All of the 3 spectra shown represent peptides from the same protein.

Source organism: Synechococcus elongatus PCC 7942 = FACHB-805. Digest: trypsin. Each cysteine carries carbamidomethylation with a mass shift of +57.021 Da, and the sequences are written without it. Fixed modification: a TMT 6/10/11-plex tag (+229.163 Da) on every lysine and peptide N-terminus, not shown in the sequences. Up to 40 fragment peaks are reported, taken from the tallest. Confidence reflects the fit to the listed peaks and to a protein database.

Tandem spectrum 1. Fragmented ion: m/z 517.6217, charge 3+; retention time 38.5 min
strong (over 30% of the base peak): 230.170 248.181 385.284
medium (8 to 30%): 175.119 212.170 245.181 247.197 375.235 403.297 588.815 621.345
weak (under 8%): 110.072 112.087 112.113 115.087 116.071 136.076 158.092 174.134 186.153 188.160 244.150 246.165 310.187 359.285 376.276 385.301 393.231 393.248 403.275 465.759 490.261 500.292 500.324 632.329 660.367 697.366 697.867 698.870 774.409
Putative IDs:
1. YLDRNAVDSLR [99%]
Explained peaks:
* 230.170 = intact tag
* 175.119 = y1
* 588.815 = b8 2+
* 375.235 = y3
* 621.345 = b3
* 490.261 = y4
* 158.092 = y1-NH3
* 465.759 = y8 2+
* 393.231 = b1
* 136.076 = immonium Y
* 774.409 = y7
* 112.087 = immonium R-NH3
* 632.329 = b9 2+
* 660.367 = y6

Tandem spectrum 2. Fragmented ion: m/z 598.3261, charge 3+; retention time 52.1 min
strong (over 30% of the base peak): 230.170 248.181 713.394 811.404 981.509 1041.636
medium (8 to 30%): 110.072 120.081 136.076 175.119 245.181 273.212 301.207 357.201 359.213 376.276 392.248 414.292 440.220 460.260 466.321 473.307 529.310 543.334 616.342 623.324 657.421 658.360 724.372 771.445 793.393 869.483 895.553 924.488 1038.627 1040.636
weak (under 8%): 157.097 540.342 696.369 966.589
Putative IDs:
1. ETYTSLGVPSGPTVR [99%]
Explained peaks:
* 713.394 = y7
* 230.170 = intact tag
* 981.509 = b7
* 811.404 = b5
* 616.342 = y6
* 175.119 = y1
* 793.393 = b5-H2O
* 529.310 = y5
* 623.324 = b3
* 460.260 = b2
* 136.076 = immonium Y
* 724.372 = b4
* 658.360 = y13-H2O 2+
* 357.201 = y7 2+
* 924.488 = b6
* 869.483 = y9
* 359.213 = b1
* 157.097 = internal-GV
* 696.369 = y7-NH3

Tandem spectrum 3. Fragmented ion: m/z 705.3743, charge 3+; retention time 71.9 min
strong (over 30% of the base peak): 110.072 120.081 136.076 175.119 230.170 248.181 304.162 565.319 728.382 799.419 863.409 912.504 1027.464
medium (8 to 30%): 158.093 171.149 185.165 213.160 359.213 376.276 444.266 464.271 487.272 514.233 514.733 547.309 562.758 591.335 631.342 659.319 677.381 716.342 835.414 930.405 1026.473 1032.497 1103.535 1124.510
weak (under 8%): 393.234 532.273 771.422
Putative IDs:
1. YATYALVAGNTEVLDER [99%]
Explained peaks:
* 799.419 = b5
* 136.076 = immonium Y
* 230.170 = intact tag
* 304.162 = y2
* 175.119 = y1
* 728.382 = b4
* 912.504 = b6
* 565.319 = b3
* 1032.497 = y9
* 185.165 = internal-LV-CO
* 1103.535 = y10
* 213.160 = internal-LV
* 631.342 = y5
* 158.093 = y1-NH3
* 547.309 = b3-H2O
* 464.271 = b2
* 532.273 = y4
* 393.234 = b1
* 771.422 = a5

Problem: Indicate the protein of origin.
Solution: Allophycocyanin, beta subunit (apcF, O50209).

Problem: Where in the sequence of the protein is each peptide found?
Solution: YLDRNAVDSLR (18-28), YATYALVAGNTEVLDER (92-108), ETYTSLGVPSGPTVR (115-129).

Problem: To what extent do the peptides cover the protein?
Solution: Together they cover 43 out of 169 residues (25%).